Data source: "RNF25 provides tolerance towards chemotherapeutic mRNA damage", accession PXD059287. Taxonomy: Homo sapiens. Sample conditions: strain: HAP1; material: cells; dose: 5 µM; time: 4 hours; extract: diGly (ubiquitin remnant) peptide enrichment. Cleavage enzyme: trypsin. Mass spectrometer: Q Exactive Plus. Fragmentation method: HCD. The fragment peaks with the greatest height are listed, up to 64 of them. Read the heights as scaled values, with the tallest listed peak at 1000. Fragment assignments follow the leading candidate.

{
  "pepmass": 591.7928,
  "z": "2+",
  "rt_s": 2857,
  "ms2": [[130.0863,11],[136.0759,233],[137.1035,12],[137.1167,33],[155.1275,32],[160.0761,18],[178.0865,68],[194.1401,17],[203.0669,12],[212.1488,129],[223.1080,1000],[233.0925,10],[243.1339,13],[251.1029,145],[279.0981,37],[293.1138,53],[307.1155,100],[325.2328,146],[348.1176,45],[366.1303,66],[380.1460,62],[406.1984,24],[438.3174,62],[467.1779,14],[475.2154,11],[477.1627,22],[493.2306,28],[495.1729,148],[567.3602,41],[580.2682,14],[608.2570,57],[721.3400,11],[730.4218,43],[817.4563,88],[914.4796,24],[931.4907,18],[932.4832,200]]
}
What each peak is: 155.1275 is y1, 212.1488 is y2, 325.2328 is y3, 438.3174 is y4, 567.3602 is y5, 730.4218 is y6, 817.4563 is y7, 932.4832 is y8, 251.1029 is b2, 366.1303 is b3, 137.1167 is y1-H2O, 194.1401 is y2-H2O, 914.4796 is y8-H2O, 233.0925 is b2-H2O, 348.1176 is b3-H2O, 223.1080 is a2, 203.0669 is internal DS, 243.1339 is internal EI, 279.0981 is internal YD, 293.1138 is internal YE, 380.1460 is internal SYE, 406.1984 is internal YEI, 493.2306 is internal SYEI, 495.1729 is internal DSYE, 136.0759 is immonium Y
Matches:
1. SYDSYEILGK[Label:13C(6)15N(2)] (confidence 0.99)
Chemical formula: C47[13C]6H79N9[15N]2O19
Calculated monoisotopic mass: 1181.5696 Da
Precursor mass error: +1.2 ppm
Matched intensity: 88%
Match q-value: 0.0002
From protein: Small subunit processome component 20 homolog (UTP20, O75691)
Organism: Homo sapiens
Measured neutral mass: 1181.571 Da
Order not fixed by the main ion series: S1-Y2